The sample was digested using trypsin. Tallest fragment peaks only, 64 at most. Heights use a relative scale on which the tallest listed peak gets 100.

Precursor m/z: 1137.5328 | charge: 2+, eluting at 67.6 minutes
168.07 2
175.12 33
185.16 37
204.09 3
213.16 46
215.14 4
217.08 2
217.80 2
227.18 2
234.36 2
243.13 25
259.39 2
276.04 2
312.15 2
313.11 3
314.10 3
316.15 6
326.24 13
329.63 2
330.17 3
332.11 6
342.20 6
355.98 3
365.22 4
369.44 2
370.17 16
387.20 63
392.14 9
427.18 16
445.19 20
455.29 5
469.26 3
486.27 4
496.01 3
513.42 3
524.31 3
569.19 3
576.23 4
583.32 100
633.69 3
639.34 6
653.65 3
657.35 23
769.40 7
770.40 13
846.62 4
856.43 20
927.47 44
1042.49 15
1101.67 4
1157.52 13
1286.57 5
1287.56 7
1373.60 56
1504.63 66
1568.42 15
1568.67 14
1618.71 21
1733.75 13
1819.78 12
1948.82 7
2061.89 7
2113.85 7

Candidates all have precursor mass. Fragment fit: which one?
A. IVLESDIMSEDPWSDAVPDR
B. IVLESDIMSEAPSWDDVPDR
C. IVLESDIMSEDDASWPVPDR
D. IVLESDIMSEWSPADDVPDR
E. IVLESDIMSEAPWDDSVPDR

It's C: IVLESDIMSEDDASWPVPDR. The number of matched b and y ions is 15 for A, 14 for B, 19 for C, 14 for D and 14 for E.

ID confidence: 99%
Annotated peaks: 175.12 y1 | 185.16 a2 | 213.16 b2 | 215.14 internal LE-CO | 217.08 internal ES | 243.13 internal LE | 312.15 internal VPD | 314.10 internal ESD-H2O | 316.15 internal SDI | 326.24 b3 | 330.17 internal LES | 332.11 internal ESD | 342.20 internal VLE | 370.17 y3-NH3 | 387.20 y3 | 445.19 internal LESD | 455.29 b4 | 486.27 y4 | 524.31 b5-H2O | 583.32 y5 | 639.34 b6-H2O | 657.35 b6 | 769.40 y6 | 856.43 y7 | 927.47 y8 | 1042.49 y9 | 1157.52 y10 | 1286.57 y11 | 1373.60 y12 | 1504.63 y13 | 1819.78 y16 | 1948.82 y17 | 2061.89 y18